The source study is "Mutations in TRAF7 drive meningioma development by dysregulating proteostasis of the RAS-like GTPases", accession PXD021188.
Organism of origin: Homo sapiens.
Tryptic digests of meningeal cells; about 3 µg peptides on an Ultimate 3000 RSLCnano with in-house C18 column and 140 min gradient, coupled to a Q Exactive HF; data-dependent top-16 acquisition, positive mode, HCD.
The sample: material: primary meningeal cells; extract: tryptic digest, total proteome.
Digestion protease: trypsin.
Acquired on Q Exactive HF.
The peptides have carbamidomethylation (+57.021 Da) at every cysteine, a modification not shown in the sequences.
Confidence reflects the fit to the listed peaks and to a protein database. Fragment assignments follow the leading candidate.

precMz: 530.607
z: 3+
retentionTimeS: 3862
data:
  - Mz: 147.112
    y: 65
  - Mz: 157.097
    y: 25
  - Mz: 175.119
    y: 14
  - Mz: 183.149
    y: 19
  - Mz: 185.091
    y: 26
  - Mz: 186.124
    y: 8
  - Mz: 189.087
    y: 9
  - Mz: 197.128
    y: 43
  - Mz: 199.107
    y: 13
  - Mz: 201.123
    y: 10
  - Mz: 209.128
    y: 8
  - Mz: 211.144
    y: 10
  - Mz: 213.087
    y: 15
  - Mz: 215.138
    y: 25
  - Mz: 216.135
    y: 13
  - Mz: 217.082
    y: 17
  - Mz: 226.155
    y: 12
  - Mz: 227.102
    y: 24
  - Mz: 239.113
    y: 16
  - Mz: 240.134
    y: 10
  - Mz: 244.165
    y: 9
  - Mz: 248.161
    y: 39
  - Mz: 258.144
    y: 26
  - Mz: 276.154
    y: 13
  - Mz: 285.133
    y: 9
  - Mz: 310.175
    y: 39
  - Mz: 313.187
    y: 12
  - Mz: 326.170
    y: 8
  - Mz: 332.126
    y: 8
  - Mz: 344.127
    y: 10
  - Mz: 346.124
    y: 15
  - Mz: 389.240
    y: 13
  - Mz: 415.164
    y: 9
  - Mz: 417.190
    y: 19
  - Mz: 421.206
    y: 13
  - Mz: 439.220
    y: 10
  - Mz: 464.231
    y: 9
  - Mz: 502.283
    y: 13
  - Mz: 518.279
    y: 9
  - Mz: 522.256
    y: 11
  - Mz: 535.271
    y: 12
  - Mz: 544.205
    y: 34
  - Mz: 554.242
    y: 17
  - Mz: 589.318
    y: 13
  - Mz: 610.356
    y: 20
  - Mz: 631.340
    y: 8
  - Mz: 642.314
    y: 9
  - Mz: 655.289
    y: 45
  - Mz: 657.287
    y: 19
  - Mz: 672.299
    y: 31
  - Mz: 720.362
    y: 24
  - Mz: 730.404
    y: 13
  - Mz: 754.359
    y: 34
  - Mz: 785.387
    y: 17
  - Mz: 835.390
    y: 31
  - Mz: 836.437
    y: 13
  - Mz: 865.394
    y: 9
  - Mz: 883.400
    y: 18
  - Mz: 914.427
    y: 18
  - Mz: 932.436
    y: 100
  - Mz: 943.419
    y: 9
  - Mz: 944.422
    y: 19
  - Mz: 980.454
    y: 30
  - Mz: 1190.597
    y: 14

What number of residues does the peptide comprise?
14 residues.

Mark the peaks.
147.112 y1+ +K, 310.175 y2+ +Y, 439.220 y3+ +E, 554.242 y4+ +D, 655.289 y5+ +T, 754.359 y6+ +V, 883.400 y7+ +E, 980.454 y8+ +P, 1190.597 y10+ +PL, 185.091 b2+ +SP, 610.356 b6+, 836.437 b8+ +PE, 421.206 y3-H2O+, 865.394 y7-H2O+, 240.134 b5-H2O++, 157.097 a2+, 313.187 internal-PSK, 326.170 internal-PEV, 346.124 internal-TDE

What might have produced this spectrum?
* SPSKPLPEVTDEYK (high, 99%)

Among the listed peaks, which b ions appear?
b2, b6 and b8.

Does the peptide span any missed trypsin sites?
Zero.

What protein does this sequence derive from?
Lupus La protein (SSB, P05455), residues 92 to 105.

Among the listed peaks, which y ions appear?
y1, y2, y3, y4, y5, y6, y7, y8 and y10.